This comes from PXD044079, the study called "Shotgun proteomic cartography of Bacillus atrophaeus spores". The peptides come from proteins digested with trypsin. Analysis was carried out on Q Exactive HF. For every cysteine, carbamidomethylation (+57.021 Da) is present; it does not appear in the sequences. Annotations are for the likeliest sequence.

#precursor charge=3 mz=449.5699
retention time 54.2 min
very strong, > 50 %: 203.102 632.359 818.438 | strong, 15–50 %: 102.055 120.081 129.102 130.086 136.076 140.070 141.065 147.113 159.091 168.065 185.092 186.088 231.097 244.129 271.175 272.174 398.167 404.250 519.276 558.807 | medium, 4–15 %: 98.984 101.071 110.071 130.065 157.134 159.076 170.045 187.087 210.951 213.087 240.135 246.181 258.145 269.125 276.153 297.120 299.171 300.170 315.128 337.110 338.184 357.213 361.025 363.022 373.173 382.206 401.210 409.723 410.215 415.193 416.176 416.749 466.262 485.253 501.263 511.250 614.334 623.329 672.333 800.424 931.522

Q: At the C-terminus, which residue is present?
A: Lysine (K).

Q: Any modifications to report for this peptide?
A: Nope.

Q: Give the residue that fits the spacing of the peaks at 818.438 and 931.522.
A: Delta = 113.084; match: leucine or isoleucine (L/I) (residue mass 113.084).

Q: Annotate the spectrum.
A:
* 102.055 = imm. E
* 129.102 = y(1)-H2O
* 130.086 = y(1)-NH3
* 147.113 = y(1)
* 159.091 = imm. W
* 186.088 = GGA internal
* 203.102 = a(2)
* 213.087 = b(2)-H2O
* 231.097 = b(2)
* 244.129 = DK internal
* 258.145 = y(2)-H2O
* 272.174 = IW-CO internal
* 276.153 = y(2)
* 299.171 = GGAI internal
* 300.170 = IW internal
* 315.128 = EGGA internal
* 357.213 = LDK internal
* 373.173 = DKE internal
* 398.167 = b(5)-H2O
* 401.210 = y(6)-NH3 2+
* 404.250 = y(3)
* 409.723 = y(6) 2+
* 415.193 = WLD internal
* 416.176 = b(5)
* 466.262 = y(7) 2+
* 501.263 = y(4)-H2O
* 511.250 = b(6)-H2O
* 519.276 = y(4)
* 558.807 = y(10) 2+
* 623.329 = y(11) 2+
* 632.359 = y(5)
* 800.424 = y(6)-H2O
* 818.438 = y(6)
* 931.522 = y(7)

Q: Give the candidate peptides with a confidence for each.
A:
  TEGGAIWLDKEK (confidence 99%)

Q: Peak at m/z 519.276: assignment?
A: The m/z 519.276 peak is y(4), meaning the last 4 residues (DKEK), charge 1+.

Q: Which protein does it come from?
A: Tyrosine--tRNA ligase (tyrS, A0ABM5LZV2), residues 236 to 247.